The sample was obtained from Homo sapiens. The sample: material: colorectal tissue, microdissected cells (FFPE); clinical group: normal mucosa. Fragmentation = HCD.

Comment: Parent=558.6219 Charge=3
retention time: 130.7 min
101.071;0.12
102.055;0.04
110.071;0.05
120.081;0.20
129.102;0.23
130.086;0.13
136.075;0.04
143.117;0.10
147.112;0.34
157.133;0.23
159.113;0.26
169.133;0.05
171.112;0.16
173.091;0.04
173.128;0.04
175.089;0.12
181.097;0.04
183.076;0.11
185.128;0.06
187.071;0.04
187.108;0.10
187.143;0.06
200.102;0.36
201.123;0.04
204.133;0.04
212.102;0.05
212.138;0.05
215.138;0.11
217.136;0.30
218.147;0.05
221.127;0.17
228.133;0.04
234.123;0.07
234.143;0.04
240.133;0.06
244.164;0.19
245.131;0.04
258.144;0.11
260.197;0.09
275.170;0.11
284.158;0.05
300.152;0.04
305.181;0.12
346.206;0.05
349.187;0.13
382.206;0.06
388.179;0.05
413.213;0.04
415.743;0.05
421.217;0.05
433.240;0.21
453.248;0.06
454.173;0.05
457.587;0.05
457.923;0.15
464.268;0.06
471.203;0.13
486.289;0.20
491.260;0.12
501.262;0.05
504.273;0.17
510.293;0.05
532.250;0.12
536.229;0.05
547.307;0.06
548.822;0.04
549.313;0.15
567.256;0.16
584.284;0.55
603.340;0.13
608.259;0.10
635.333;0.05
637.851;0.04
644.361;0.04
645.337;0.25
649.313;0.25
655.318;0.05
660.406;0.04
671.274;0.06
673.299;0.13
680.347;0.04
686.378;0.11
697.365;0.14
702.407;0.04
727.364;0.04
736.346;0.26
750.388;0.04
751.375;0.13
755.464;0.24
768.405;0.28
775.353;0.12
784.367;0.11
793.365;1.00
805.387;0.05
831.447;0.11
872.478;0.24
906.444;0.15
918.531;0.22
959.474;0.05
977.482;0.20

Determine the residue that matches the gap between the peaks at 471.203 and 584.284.
They sit 113.081 apart, and that matches leucine or isoleucine (L/I) (residue mass 113.084).

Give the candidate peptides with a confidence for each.
1. MAGPNLIAIGSSESAQK, firm, 99%

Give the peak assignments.
Imm-Q = 101.071, Imm-E = 102.055, y1-H2O = 129.102, y1-NH3 = 130.086, y1 = 147.112, a2 = 175.089, y2-NH3 = 258.144, y2 = 275.170, y3 = 346.206, int. GPNL = 382.206, y8-H2O(2+) = 388.179, y4 = 433.240, b5-NH3 = 454.173, b5 = 471.203, y15(3+) = 491.260, b6-NH3 = 567.256, b6 = 584.284, y6 = 649.313, b7-NH3 = 680.347, b7 = 697.365, y7 = 736.346, b8-H2O = 750.388, b8-NH3 = 751.375, b8 = 768.405, y8-H2O = 775.353, y8 = 793.365, y9 = 906.444, y10-H2O = 959.474, y10 = 977.482